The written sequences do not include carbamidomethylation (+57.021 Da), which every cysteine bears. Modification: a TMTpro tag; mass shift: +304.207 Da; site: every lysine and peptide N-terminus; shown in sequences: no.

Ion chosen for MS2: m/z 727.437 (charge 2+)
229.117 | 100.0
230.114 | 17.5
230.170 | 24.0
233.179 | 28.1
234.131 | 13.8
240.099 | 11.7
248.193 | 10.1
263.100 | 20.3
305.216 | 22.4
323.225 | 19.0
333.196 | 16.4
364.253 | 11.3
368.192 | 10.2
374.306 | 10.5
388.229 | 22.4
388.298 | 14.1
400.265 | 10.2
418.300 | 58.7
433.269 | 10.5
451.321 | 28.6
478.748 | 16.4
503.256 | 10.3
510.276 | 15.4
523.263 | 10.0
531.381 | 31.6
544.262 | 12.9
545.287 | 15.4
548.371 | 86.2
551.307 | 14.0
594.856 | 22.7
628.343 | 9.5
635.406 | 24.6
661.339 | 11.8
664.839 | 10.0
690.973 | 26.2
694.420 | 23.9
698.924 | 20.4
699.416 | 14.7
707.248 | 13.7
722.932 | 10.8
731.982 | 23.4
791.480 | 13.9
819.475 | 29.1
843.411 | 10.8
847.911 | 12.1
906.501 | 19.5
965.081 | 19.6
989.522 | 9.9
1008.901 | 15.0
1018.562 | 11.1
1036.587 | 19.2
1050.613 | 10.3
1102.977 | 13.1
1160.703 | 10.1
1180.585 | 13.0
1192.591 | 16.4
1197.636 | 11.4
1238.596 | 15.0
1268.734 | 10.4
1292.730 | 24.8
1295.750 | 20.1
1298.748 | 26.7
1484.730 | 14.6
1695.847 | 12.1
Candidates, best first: {"LLQCSPK": "95%"}
Modifications: only the fixed ones; Protein match: Cyclin-dependent kinase 14 (CDK14, O94921); Organism: Homo sapiens; Order not fixed by the main ion series: Q3-C4
Peak assignments:
548.371 y(2)
418.300 b(1)
531.381 b(2)
819.475 b(4)
451.321 y(1)
635.406 y(3)
305.216 tag ion
906.501 b(5)
1036.587 y(6)
510.276 y(6)-NH3(2+)
791.480 a(4)
1018.562 y(6)-H2O

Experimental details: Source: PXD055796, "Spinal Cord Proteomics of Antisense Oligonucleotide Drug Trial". The sample was obtained from Homo sapiens. The digestion used trypsin. Data were collected with HCD fragmentation on Orbitrap Astral.